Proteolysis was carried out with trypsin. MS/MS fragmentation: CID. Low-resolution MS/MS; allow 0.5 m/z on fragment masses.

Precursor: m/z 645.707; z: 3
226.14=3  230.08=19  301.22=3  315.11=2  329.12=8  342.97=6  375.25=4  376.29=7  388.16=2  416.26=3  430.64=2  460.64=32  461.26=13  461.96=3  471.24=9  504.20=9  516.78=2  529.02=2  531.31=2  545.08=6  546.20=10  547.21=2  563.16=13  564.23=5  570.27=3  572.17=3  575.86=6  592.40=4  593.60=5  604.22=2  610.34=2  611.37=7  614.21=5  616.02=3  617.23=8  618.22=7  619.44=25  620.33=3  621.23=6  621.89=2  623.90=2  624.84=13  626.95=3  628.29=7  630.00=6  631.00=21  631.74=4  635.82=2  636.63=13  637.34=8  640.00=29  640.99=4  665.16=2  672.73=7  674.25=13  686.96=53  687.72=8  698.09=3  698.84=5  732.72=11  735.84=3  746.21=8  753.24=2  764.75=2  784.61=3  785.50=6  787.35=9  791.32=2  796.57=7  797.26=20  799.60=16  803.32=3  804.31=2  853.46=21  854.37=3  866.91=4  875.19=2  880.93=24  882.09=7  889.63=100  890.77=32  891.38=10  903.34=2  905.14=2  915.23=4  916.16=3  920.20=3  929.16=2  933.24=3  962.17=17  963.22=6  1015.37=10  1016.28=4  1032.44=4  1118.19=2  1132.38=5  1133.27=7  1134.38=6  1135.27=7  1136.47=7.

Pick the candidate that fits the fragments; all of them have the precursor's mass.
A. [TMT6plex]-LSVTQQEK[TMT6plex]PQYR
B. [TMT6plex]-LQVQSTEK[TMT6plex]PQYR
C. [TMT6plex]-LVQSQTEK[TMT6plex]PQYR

B, that is, [TMT6plex]-LQVQSTEK[TMT6plex]PQYR. Matched b and y ion counts: 14 for A, 17 for B and 14 for C.

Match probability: 99%
Fragment assignments: b8++ (686.96) | y5++ (460.64) | precursor-H2O+++ (640.00) | y8++ (619.44) | b11++ (880.93) | y11++ (797.26) | b10++ (799.60) | y9-H2O++ (674.25) | y4 (563.16) | y10++ (732.72) | y4-NH3 (546.20) | b7 (1015.37) | b2 (471.24) | b5 (785.50) | y4 iso1 (564.23) | b7 iso1 (1016.28) | b3 (570.27) | y4-NH3 iso1 (547.21)